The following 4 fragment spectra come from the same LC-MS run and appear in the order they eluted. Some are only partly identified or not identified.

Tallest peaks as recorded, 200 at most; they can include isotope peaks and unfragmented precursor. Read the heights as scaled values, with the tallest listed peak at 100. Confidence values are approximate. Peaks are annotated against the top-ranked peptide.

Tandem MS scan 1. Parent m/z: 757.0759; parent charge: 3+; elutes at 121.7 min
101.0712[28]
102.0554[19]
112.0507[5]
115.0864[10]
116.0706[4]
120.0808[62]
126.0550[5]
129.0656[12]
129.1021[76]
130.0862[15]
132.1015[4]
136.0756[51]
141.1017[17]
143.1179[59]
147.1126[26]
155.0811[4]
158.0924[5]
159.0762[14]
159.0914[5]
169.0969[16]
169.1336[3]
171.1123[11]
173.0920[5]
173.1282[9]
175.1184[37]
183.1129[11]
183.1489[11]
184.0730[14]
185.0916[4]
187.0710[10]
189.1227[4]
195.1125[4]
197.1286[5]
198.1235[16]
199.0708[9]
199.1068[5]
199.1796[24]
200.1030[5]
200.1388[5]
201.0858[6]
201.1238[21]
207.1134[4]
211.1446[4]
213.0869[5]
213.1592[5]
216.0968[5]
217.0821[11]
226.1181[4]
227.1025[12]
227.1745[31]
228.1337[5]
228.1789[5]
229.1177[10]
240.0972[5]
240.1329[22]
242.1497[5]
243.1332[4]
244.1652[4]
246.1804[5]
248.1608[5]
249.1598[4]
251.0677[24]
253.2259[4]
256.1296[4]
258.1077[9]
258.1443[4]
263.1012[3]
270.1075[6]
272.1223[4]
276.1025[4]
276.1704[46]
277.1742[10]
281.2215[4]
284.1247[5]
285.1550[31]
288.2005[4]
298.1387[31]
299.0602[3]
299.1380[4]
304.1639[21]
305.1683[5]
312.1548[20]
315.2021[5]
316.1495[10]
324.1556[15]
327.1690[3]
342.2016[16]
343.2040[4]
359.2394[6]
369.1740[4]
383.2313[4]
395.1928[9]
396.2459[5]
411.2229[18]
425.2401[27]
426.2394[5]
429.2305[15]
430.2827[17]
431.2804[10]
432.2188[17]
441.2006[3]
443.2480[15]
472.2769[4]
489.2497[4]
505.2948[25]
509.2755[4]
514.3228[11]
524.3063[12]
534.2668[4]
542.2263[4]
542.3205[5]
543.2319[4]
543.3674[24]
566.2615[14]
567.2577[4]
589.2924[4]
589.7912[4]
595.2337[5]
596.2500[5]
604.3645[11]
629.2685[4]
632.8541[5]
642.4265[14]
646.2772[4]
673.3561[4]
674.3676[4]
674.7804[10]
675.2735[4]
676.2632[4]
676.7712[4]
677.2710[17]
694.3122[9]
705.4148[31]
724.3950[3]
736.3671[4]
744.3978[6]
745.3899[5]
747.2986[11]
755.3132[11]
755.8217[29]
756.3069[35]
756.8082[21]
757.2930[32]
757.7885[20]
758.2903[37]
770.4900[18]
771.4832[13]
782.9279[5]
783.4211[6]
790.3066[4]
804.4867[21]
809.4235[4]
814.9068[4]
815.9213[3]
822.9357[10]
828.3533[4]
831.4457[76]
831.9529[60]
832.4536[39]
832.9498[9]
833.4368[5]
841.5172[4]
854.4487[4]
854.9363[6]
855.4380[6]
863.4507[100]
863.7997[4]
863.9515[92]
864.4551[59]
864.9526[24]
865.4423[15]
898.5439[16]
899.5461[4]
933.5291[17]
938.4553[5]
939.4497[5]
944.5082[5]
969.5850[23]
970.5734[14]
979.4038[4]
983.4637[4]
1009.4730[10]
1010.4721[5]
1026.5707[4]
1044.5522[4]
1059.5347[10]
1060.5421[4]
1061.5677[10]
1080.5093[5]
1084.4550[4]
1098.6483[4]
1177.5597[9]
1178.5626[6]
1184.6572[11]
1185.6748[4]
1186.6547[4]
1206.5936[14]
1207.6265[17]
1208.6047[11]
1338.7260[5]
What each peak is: 175.12 y1 +R, 288.20 y2 +I, 359.24 y3 +A, 430.28 y4 +A, 543.37 y5 +I, 642.43 y6 +V, 770.49 y7 +Q, 898.54 y8 +Q, 969.59 y9 +A, 1184.66 y11 +SQ, 863.45 y16^2, 227.17 b2 +LL, 342.20 b3 +D, 443.25 b4 +T, 542.32 b5 +V, 158.09 y1-17, 831.45 y16-64^2, 854.45 y16-18^2, 854.94 y16-17^2, 425.24 b4-18, 524.31 b5-18, 199.18 a2, 514.32 a5, 298.14 internal-PEA, 316.15 internal-DTV, 324.16 internal-PPE, 395.19 internal-PPEA, 429.23 internal-LDTV, 542.23 internal-PPEAM(ox), 101.07 imm. Q, 102.06 imm. E, 228.18 b2 M+1, 343.20 b3 M+1, 426.24 b4-18 M+1, 543.23 internal-PPEAM(ox) M+1, 831.95 y16-64^2 M+1, 832.45 y16-64^2 M+2, 832.95 y16-64^2 M+3, 855.44 y16-17^2 M+1, 863.95 y16^2 M+1, 864.46 y16^2 M+2, 864.95 y16^2 M+3, 899.55 y8 M+1
Suggested sequence: LLDTVPPEAM(ox)SQAQQVIAAIR at M+2 [98%]

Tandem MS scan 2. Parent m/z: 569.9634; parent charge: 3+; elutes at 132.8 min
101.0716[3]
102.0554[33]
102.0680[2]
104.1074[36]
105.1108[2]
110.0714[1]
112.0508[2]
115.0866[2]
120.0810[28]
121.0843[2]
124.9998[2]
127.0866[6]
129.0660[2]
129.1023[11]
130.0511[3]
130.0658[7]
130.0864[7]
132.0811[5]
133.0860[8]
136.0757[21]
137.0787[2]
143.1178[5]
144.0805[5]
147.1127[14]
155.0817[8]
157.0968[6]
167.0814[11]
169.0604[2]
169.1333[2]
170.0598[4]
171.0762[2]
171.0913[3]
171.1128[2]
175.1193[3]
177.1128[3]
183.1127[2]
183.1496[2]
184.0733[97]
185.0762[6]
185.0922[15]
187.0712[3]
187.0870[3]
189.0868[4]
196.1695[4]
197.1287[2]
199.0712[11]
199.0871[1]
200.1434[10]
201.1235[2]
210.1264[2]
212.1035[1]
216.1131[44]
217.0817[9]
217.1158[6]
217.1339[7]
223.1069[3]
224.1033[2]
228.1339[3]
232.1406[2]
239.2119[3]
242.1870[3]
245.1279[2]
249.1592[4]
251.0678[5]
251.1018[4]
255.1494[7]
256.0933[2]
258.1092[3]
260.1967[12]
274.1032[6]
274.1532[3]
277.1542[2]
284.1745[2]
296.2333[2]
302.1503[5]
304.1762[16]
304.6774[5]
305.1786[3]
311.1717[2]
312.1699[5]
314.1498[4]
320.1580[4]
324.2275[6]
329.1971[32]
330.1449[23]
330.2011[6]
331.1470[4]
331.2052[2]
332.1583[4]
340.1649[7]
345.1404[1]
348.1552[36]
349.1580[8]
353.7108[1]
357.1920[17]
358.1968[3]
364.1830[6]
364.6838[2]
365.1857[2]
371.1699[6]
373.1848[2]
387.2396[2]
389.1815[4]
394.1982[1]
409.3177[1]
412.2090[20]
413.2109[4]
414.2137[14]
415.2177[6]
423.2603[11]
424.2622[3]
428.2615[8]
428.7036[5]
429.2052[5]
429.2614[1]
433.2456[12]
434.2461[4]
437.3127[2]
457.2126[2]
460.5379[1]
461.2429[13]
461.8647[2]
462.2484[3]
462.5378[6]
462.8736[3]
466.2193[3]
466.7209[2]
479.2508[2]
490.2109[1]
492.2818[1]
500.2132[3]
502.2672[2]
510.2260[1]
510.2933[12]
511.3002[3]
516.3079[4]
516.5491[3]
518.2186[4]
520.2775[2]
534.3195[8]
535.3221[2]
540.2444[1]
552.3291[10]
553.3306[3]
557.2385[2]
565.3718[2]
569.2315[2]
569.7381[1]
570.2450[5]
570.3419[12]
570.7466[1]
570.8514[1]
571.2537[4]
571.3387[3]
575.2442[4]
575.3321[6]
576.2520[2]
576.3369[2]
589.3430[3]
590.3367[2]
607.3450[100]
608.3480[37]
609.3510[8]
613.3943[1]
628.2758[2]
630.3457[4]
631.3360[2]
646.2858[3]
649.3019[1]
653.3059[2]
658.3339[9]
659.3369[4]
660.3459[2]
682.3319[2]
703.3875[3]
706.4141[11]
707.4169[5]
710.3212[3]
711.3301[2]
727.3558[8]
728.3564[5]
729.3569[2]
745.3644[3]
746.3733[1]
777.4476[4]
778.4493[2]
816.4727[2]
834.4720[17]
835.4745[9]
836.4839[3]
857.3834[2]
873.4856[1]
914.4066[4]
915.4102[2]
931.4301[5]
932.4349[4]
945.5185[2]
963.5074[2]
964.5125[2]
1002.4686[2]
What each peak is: 147.11 y1 +K, 260.20 y2 +L, 423.26 y3 +Y, 510.29 y4 +S, 607.35 y5 +P, 304.18 y5^2, 706.41 y6 +V, 353.71 y6^2, 777.45 y7 +A, 834.47 y8 +G, 963.51 y9 +E, 357.19 b2 +(cam)-WL, 414.21 b3 +G, 658.33 b5 +PF, 745.36 b6 +S, 931.43 b8 +EG, 1002.47 b9 +A, 129.10 y1-18, 130.09 y1-17, 242.19 y2-18, 492.28 y4-18, 727.36 b6-18, 216.11 a1, 329.20 a2, 228.13 internal-GAV, 256.09 internal-SEG-18, 258.11 internal-EGA, 274.10 internal-SEG, 302.15 internal-GPF, 314.15 internal-PFS-18, 330.14 internal-PSY-18, 332.16 internal-PFS, 345.14 internal-SEGA, 348.16 internal-PSY, 389.18 internal-GPFS, 461.24 internal-PSYL, 102.06 imm. E, 120.08 imm. F, 136.08 imm. Y, 121.08 imm. F M+1, 137.08 imm. Y M+1, 217.12 a1 M+1, 304.68 y5^2 M+1, 305.18 y5^2 M+2, 330.20 a2 M+1, 331.15 internal-PSY-18 M+1, 331.21 a2 M+2, 349.16 internal-PSY M+1, 358.20 b2 M+1, 415.22 b3 M+1, 424.26 y3 M+1, 462.25 internal-PSYL M+1, 511.30 y4 M+1, 608.35 y5 M+1, 609.35 y5 M+2, 659.34 b5 M+1, 660.35 b5 M+2, 707.42 y6 M+1, 728.36 b6-18 M+1, 729.36 b6-18 M+2, 746.37 b6 M+1, 778.45 y7 M+1, 835.47 y8 M+1, 836.48 y8 M+2, 932.43 b8 M+1, 964.51 y9 M+1
Suggested sequence: (cam)-WLGPFSEGAVPSYLK [45%]

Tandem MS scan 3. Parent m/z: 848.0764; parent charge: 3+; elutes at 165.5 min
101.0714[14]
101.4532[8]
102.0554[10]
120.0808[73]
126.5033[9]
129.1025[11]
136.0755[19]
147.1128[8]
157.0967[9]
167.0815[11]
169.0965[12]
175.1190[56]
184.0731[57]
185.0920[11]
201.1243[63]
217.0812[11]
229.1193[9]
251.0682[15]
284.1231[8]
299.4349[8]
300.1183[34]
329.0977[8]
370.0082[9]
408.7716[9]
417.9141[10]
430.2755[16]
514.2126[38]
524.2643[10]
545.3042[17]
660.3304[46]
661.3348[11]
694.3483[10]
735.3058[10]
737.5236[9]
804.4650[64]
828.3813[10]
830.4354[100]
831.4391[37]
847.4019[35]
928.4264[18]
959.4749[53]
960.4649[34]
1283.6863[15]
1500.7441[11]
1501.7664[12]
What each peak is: 175.12 y1 +R, 430.28 y4 +AAL, 545.30 y5 +D, 660.33 y6 +D, 830.44 y8 +GL, 959.47 y9 +E, 229.12 b2 +DL, 928.43 b9, 201.12 a2, 157.10 internal-PS-28, 167.08 internal-PS-18, 185.09 internal-PS, 217.08 internal-SE, 300.12 internal-PSD, 514.21 internal-PSDVD, 102.06 imm. E, 661.33 y6 M+1, 831.44 y8 M+1
Suggested sequence: DLPSDVDVSIDPSELEGLDDAALR at M+1 [90%]

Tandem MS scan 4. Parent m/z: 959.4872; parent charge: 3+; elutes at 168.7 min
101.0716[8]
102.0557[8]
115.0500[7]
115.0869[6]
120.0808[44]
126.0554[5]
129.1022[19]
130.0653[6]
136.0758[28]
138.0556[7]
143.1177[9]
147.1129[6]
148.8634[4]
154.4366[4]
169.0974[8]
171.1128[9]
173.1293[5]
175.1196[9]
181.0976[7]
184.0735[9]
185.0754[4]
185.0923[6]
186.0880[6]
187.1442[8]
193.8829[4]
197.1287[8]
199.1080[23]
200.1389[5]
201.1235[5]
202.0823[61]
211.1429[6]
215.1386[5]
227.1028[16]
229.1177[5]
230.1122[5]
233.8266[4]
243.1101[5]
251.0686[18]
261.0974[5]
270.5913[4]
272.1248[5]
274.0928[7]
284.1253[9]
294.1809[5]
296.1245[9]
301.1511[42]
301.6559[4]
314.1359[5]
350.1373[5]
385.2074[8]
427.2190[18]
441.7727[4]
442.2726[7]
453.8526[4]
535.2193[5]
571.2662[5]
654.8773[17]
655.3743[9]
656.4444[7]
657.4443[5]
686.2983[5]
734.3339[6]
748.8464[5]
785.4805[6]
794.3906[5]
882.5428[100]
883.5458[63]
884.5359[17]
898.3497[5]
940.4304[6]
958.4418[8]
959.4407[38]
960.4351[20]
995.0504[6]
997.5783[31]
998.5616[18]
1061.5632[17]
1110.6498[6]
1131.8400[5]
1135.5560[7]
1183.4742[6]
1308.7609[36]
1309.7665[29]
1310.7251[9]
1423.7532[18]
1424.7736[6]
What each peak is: 175.12 y1 +R, 656.44 y6, 785.48 y7 +E, 882.54 y8 +P, 441.77 y8^2, 997.58 y9 +D, 1110.65 y10 +L, 1308.76 y12 +PT, 654.88 y12^2, 1423.75 y13 +D, 202.08 b2 +SN, 301.15 b3 +V, 1183.47 b11, 184.07 b2-18, 284.13 b3-17, 143.12 internal-LG-28, 171.11 internal-LG, 181.10 internal-PT-18, 187.14 internal-TL-28, 197.13 internal-TL-18, 199.11 internal-PT, 201.12 internal-LD-28, 215.14 internal-TL, 227.10 internal-PE, 229.12 internal-LD, 272.12 internal-VDG, 296.12 internal-DPT-18, 314.14 internal-DPT, 385.21 internal-LGVD, 427.22 internal-DPTL, 102.06 imm. E, 120.08 imm. F, 136.08 imm. Y, 442.27 y8^2 M+1, 655.37 y12^2 M+1, 657.44 y6 M+1, 883.55 y8 M+1, 1309.77 y12 M+1
Suggested sequence: SNVVDGFDYGELGVDPTLDPELALALR at M+1 [90%]

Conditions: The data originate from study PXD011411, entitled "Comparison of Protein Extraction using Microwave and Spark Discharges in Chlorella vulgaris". The material is from Chlorella vulgaris. Sample conditions: material: whole cells; treatment: spark discharge; extract: pellet; time: directly processed. Digestion was done with trypsin. Acquired on Q Exactive with HCD.